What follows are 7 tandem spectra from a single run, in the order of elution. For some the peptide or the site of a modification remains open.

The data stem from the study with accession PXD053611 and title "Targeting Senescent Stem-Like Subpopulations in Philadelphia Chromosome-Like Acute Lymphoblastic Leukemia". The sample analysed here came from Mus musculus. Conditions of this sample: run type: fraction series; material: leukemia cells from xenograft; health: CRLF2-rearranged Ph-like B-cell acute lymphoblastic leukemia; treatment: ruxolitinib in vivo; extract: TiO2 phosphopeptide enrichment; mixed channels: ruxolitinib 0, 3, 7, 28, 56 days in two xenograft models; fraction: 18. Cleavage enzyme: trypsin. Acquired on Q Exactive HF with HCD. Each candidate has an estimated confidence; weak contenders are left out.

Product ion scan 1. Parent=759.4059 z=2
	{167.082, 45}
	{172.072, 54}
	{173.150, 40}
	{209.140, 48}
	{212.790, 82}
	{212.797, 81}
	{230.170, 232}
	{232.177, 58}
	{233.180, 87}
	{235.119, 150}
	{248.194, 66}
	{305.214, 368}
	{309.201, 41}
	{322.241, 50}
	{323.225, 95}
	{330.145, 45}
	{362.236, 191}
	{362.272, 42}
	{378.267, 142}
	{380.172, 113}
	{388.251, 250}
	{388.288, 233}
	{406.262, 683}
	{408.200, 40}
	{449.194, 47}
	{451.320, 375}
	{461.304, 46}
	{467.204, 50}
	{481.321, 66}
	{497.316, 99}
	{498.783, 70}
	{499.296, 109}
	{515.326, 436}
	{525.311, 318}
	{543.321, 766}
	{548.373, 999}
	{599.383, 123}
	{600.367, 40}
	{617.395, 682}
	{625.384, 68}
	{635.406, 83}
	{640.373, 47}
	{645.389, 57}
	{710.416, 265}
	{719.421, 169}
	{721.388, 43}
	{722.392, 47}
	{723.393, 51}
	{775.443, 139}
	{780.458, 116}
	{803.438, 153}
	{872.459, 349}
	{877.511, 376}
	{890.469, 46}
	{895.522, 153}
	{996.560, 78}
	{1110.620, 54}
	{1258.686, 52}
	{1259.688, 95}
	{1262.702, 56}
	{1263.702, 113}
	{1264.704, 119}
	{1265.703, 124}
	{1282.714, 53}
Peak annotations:
| m/z | ion |
|---|---|
| 451.320 | y1 |
| 548.373 | y2 |
| 406.262 | b1 |
| 543.321 | b2 |
| 640.373 | b3 |
| 803.438 | b4 |
| 617.395 | y3-H3PO4 |
| 780.458 | y4-H3PO4 |
| 877.511 | y5-H3PO4 |
| 525.311 | b2-H2O |
| 872.459 | b5-H3PO4 |
| 378.267 | a1 |
| 515.326 | a2 |
| 775.443 | a4 |
| 710.416 | p-H3PO4++ |
| 235.119 | int. HP |
| 305.214 | whole tag |
Suggested sequence: (+304.21)-THPYS(+79.97)PK(+304.21) (confidence 0.99)
Mods: a TMTpro tag on the N-terminus, phosphorylation on S5 and a TMTpro tag on K7
Monoisotopic mass: 1516.7936 Da
Order not shown by the fragments: none

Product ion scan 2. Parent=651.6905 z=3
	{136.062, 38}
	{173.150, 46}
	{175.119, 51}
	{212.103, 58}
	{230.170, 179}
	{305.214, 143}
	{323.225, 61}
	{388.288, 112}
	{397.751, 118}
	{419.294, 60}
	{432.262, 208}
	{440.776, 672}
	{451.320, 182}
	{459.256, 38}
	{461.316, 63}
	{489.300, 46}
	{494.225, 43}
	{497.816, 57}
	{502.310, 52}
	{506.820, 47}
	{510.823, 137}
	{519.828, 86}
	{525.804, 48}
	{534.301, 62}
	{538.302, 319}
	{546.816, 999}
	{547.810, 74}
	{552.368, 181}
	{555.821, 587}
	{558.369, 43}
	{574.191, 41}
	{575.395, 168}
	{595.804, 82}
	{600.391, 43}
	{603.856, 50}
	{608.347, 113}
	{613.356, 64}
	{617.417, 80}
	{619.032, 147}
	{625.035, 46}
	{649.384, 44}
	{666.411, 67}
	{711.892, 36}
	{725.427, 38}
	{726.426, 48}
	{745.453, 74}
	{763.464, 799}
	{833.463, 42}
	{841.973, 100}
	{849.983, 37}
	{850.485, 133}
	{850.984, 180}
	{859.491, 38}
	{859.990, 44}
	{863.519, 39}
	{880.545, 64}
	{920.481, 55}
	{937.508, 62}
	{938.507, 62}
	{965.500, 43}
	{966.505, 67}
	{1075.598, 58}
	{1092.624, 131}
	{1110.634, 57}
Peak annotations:
| m/z | ion |
|---|---|
| 451.320 | y1 |
| 552.368 | y2 |
| 666.411 | y3 |
| 763.464 | y4 |
| 461.316 | b1 |
| 617.417 | b2 |
| 595.804 | b7++ |
| 649.384 | y3-NH3 |
| 745.453 | y4-H2O |
| 600.391 | b2-NH3 |
| 397.751 | b4-NH3++ |
| 880.545 | b5-H3PO4 |
| 440.776 | b5-H3PO4++ |
| 489.300 | b6-H3PO4++ |
| 1092.624 | b7-H3PO4 |
| 546.816 | b7-H3PO4++ |
| 619.032 | p-H3PO4+++ |
| 212.103 | int. PN |
| 574.191 | int. PPS(+79.97)PD |
| 305.214 | whole tag |
Suggested sequence: (+304.21)-RRPPS(+79.97)PDPNTK(+304.21) (confidence 0.95)
Mods: a TMTpro tag on the N-terminus, phosphorylation on S5 and a TMTpro tag on K11
Monoisotopic mass: 1952.0490 Da
Order not shown by the fragments: P3-D7

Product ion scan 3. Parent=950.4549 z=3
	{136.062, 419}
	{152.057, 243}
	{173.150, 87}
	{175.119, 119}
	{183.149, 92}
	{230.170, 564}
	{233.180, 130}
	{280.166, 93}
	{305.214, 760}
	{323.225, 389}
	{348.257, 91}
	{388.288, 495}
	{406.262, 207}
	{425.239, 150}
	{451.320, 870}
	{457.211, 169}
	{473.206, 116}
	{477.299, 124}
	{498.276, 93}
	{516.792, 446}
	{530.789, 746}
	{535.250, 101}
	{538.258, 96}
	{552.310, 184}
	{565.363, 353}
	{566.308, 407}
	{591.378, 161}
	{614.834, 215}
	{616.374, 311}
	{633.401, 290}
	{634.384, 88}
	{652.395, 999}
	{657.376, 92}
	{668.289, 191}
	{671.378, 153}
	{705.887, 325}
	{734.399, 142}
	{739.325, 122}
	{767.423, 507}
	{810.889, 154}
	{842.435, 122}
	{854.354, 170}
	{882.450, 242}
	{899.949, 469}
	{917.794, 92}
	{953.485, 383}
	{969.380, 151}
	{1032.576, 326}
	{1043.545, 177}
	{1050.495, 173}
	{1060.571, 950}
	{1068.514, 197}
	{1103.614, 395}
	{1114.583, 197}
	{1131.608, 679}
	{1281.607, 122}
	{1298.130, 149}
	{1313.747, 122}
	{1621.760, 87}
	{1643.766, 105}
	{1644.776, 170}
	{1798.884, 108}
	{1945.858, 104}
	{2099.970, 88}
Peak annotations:
| m/z | ion |
|---|---|
| 451.320 | y1 |
| 565.363 | y2 |
| 652.395 | y3 |
| 767.423 | y4 |
| 882.450 | y5 |
| 953.485 | y6 |
| 1068.514 | y7 |
| 406.262 | b1 |
| 477.299 | b2 |
| 633.401 | b3 |
| 1060.571 | b7 |
| 530.789 | b7++ |
| 1131.608 | b8 |
| 566.308 | b8++ |
| 614.834 | b9++ |
| 671.378 | b10++ |
| 634.384 | y3-H2O |
| 1050.495 | y7-H2O |
| 810.889 | y13-H3PO4++ |
| 616.374 | b3-NH3 |
| 1043.545 | b7-NH3 |
| 1114.583 | b8-NH3 |
| 705.887 | b11-H3PO4++ |
| 734.399 | b12-H3PO4++ |
| 842.435 | b14-H3PO4++ |
| 1798.884 | b15-H3PO4 |
| 899.949 | b15-H3PO4++ |
| 2099.970 | b18-H3PO4 |
| 1032.576 | a7 |
| 1103.614 | a8 |
| 917.794 | p-H3PO4+++ |
| 305.214 | whole tag |
Suggested sequence: (+304.21)-TARPNSEAPLS(+79.97)GSEDADDSNK(+304.21) (confidence 0.99)
Mods: a TMTpro tag on the N-terminus, phosphorylation on S11 and a TMTpro tag on K21
Monoisotopic mass: 2848.3373 Da
Order not shown by the fragments: P4-E7, S11-E14

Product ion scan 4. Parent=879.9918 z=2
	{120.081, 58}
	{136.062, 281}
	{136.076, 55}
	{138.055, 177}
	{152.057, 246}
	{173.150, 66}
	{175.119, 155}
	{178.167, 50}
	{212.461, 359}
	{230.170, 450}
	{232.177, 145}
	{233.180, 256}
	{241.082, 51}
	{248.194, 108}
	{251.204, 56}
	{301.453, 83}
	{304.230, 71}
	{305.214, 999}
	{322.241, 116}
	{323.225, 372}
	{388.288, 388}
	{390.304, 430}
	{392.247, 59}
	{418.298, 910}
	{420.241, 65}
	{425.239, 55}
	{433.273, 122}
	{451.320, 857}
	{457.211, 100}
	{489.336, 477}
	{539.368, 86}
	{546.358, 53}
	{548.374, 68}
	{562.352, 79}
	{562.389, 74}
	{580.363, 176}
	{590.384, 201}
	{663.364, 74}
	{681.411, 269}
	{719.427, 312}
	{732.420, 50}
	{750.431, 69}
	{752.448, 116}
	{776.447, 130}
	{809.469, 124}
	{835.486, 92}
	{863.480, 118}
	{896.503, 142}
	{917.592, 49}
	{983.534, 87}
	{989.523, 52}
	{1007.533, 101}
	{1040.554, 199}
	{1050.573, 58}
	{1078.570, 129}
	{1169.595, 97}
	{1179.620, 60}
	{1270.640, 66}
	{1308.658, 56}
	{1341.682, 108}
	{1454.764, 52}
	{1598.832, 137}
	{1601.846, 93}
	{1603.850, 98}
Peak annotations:
| m/z | ion |
|---|---|
| 451.320 | y1 |
| 580.363 | y2 |
| 681.411 | y3 |
| 752.448 | y4 |
| 809.469 | y5 |
| 896.503 | y6 |
| 983.534 | y7 |
| 1040.554 | y8 |
| 1169.595 | y9 |
| 1270.640 | y10 |
| 1341.682 | y11 |
| 418.298 | b1 |
| 489.336 | b2 |
| 590.384 | b3 |
| 719.427 | b4 |
| 776.447 | b5 |
| 863.480 | b6 |
| 1007.533 | b8 |
| 1078.570 | b9 |
| 1179.620 | b10 |
| 1308.658 | b11 |
| 562.352 | y2-H2O |
| 989.523 | b8-H2O |
| 390.304 | a1 |
| 562.389 | a3 |
| 835.486 | a6 |
| 1050.573 | a9 |
| 305.214 | whole tag |
Suggested sequence: (+304.21)-LATEGSSGATEK(+304.21) (confidence 0.99)
Mods: a TMTpro tag on the N-terminus and a TMTpro tag on K12
Monoisotopic mass: 1757.9656 Da
Order not shown by the fragments: none

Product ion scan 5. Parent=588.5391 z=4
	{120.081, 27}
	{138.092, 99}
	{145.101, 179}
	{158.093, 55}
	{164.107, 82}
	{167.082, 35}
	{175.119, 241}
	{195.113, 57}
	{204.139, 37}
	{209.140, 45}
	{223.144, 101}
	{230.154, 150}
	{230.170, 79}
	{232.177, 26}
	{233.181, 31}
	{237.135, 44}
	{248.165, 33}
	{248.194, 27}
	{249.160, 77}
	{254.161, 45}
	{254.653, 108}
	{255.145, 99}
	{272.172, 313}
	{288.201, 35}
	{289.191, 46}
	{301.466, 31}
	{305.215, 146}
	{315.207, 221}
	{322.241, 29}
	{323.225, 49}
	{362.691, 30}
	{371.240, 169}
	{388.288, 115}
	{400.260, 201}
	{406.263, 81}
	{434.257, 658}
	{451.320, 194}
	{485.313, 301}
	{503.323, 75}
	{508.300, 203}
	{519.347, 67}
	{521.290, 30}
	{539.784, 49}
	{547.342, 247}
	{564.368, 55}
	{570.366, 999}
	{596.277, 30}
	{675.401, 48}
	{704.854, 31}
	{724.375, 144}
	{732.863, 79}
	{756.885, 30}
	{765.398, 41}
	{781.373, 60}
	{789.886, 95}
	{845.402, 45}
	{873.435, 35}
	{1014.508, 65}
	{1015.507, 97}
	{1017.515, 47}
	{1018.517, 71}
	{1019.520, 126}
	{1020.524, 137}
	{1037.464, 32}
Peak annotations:
| m/z | ion |
|---|---|
| 175.119 | y1 |
| 272.172 | y2 |
| 371.240 | y3 |
| 508.300 | y4 |
| 254.653 | y4++ |
| 724.375 | y6 |
| 362.691 | y6++ |
| 434.257 | b1 |
| 547.342 | b2 |
| 675.401 | b3 |
| 158.093 | y1-NH3 |
| 254.161 | y2-H2O |
| 255.145 | y2-NH3 |
| 1037.464 | y9-H3PO4 |
| 732.863 | y13-H3PO4++ |
| 789.886 | y14-H3PO4++ |
| 765.398 | b11-H3PO4++ |
| 873.435 | b13-H3PO4++ |
| 406.263 | a1 |
| 519.347 | a2 |
| 305.215 | whole tag |
Suggested sequence: (+304.21)-EIQNGTLRES(+79.97)DSEHVPR (confidence 0.65) or (+304.21)-EIQNGT(+79.97)LRESDSEHVPR (confidence 0.35)
The fragments leave the site open.

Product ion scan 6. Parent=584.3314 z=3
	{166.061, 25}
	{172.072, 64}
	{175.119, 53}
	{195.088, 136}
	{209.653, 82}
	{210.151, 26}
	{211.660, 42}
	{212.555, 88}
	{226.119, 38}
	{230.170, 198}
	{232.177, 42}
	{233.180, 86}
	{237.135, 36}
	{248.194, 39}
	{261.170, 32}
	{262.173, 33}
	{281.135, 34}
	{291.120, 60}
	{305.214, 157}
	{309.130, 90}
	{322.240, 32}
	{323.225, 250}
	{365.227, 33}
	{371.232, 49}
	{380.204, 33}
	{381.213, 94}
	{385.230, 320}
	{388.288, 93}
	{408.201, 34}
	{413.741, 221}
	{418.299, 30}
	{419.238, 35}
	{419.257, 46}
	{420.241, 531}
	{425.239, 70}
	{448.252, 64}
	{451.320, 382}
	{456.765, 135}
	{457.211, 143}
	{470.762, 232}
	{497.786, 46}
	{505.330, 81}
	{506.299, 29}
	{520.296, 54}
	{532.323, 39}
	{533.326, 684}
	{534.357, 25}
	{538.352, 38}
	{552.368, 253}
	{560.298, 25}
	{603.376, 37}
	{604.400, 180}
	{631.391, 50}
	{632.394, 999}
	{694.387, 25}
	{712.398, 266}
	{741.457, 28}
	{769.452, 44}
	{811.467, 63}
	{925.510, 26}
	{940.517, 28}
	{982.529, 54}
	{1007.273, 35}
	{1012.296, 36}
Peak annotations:
| m/z | ion |
|---|---|
| 451.320 | y1 |
| 552.368 | y2 |
| 712.398 | y3 |
| 811.467 | y4 |
| 925.510 | y5 |
| 982.529 | y6 |
| 560.298 | y7++ |
| 420.241 | b1 |
| 533.326 | b2 |
| 632.394 | b3 |
| 769.452 | b4 |
| 385.230 | b4++ |
| 413.741 | b5++ |
| 940.517 | b6 |
| 470.762 | b6++ |
| 520.296 | b7++ |
| 534.357 | y2-H2O |
| 694.387 | y3-H2O |
| 505.330 | a2 |
| 604.400 | a3 |
| 741.457 | a4 |
| 172.072 | int. GN |
| 195.088 | int. HG |
| 237.135 | int. VH |
| 309.130 | int. HGN |
| 408.201 | int. VHGN |
| 305.214 | whole tag |
Suggested sequence: (+304.21)-DLVHGNVC(+57.02)TK(+304.21) (confidence 0.99)
Mods: a TMTpro tag on the N-terminus, carbamidomethylation on C8 and a TMTpro tag on K10
Monoisotopic mass: 1749.9693 Da
Order not shown by the fragments: none

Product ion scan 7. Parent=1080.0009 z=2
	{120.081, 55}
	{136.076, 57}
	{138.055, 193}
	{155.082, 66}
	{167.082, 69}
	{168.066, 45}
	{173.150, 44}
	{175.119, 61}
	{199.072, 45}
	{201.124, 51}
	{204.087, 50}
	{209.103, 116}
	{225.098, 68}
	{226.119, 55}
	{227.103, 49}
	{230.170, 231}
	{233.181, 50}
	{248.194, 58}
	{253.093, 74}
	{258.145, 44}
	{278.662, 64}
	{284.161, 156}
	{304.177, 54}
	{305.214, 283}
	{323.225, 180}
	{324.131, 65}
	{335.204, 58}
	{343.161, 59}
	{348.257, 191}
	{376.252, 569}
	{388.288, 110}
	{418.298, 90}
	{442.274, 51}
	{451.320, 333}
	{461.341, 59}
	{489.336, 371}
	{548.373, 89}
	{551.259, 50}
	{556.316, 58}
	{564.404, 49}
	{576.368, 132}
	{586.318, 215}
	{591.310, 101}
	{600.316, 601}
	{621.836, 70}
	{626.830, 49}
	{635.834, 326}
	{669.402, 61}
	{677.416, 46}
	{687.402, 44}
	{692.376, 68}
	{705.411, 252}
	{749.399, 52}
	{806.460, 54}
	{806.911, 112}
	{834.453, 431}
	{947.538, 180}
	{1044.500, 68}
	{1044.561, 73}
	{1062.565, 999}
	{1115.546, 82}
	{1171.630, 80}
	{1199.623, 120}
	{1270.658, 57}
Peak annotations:
| m/z | ion |
|---|---|
| 376.252 | b1 |
| 489.336 | b2 |
| 576.368 | b3 |
| 705.411 | b4 |
| 834.453 | b5 |
| 947.538 | b6 |
| 1062.565 | b7 |
| 1199.623 | b8 |
| 600.316 | b8++ |
| 1270.658 | b9 |
| 635.834 | b9++ |
| 692.376 | b10++ |
| 749.399 | b11++ |
| 806.911 | b12++ |
| 201.124 | y2-H3PO4 |
| 687.402 | b4-H2O |
| 1044.561 | b7-H2O |
| 591.310 | b8-H2O++ |
| 626.830 | b9-H2O++ |
| 348.257 | a1 |
| 461.341 | a2 |
| 548.373 | a3 |
| 677.416 | a4 |
| 806.460 | a5 |
| 1171.630 | a8 |
| 209.103 | int. HA |
| 225.098 | int. DH-CO |
| 253.093 | int. DH |
| 324.131 | int. DHA |
| 343.161 | int. LND |
| 305.214 | whole tag |
Suggested sequence: (+304.21)-AISEELDHALNDM(+15.99)TS(+79.97)I (confidence 0.75) or (+304.21)-AISEELDHALNDM(+15.99)T(+79.97)SI (confidence 0.25)
The fragments leave the site open.